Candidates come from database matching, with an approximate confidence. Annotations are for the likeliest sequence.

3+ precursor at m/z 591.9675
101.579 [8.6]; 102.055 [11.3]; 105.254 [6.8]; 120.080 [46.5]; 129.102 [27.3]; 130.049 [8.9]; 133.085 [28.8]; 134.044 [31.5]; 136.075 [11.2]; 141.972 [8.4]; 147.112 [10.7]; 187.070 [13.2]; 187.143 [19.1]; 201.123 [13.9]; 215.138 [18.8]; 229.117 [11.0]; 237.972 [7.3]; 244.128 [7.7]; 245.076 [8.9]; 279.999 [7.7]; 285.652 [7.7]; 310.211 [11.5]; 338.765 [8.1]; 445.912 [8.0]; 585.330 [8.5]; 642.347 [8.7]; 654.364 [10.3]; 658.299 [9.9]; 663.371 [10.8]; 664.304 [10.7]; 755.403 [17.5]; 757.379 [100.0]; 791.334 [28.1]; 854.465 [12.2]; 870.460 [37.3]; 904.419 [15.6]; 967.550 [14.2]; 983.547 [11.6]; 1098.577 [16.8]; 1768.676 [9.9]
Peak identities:
| m/z | ion |
|---|---|
| 134.044 | y1 |
| 791.334 | y7 |
| 904.419 | y8 |
| 585.330 | b5 |
| 642.347 | b6 |
| 757.379 | b7 |
| 870.460 | b8 |
| 983.547 | b9 |
| 1098.577 | b10 |
| 663.371 | b12 2+ |
| 245.076 | y2-H2O |
| 658.299 | y6-H2O |
| 120.080 | b2-NH3 2+ |
| 654.364 | b12-H2O 2+ |
| 187.070 | int(EG) |
| 187.143 | int(TI-CO) |
| 201.123 | int(DL-CO) |
| 215.138 | int(TI) |
| 229.117 | int(DL) |
| 244.128 | int(DK) |
| 102.055 | E immonium |
Sequence: VRDTIGDLLDKVEGED
Probability correct: 99%
PTMs: none; Chemical formula: C74H124N20O30; Monoisotopic mass: 1772.8792 Da; Intensity explained: 66%; Cleavages seen: 8 of 15; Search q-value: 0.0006; From protein: Transcriptional activator protein Pur-beta-like isoform X1 (LOC116306205, A0A6P8IY80); Location: 240-255; Observed mass: 1772.881 Da

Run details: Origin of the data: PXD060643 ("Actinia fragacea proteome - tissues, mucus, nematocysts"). Sample origin: Actinia fragacea. Sample details: extract: SDT buffer protein extract, trypsin digest. Proteins were subjected to digestion with trypsin. Spectra were acquired on Q Exactive HF.